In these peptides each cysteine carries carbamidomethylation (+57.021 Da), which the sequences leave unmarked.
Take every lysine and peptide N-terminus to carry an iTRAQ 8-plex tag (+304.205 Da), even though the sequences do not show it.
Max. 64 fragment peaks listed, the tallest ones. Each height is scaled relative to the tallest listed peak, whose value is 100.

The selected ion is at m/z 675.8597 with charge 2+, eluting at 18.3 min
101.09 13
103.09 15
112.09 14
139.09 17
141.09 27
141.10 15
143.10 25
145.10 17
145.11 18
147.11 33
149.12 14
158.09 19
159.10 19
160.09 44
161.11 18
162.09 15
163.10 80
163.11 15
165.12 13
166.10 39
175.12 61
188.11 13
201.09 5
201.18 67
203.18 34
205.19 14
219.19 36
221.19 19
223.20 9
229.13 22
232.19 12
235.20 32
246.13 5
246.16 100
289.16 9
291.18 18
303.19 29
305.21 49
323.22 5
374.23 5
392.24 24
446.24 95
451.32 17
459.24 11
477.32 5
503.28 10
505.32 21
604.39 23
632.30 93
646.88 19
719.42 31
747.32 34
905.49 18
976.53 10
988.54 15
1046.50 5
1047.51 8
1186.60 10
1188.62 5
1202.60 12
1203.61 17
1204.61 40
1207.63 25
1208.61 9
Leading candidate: SIVN(+0.98)ADAEAR
Assignment confidence: secure
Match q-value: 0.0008
Species: Microcystis aeruginosa
Order taken from the database: A5-D6
Identified fragments: 246.16 [y2], 446.24 [y4], 632.30 [y6], 175.12 [y1], 747.32 [y7], 719.42 [b4], 392.24 [b1], 604.39 [b3], 229.13 [y2-NH3], 505.32 [b2], 158.09 [y1-NH3], 905.49 [b6], 112.09 [imm R-NH3], 976.53 [b7], 477.32 [a2]

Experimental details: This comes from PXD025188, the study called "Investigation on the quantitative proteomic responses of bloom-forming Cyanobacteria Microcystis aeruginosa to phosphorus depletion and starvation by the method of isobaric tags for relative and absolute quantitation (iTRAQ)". Sample origin: Microcystis aeruginosa. Recorded for this sample: strain: FACHB-905; material: cells; medium: BG-11 with varied phosphorus; time: 7 days; mixed conditions: phosphorus 5.4 mg/L (2 replicates), 0.054 mg/L (3 replicates), 0 mg/L (3 replicates); fraction: SCX fraction 10. Proteins were cut into peptides with trypsin. Peptides were fragmented with HCD and the spectra were recorded on Q Exactive HF.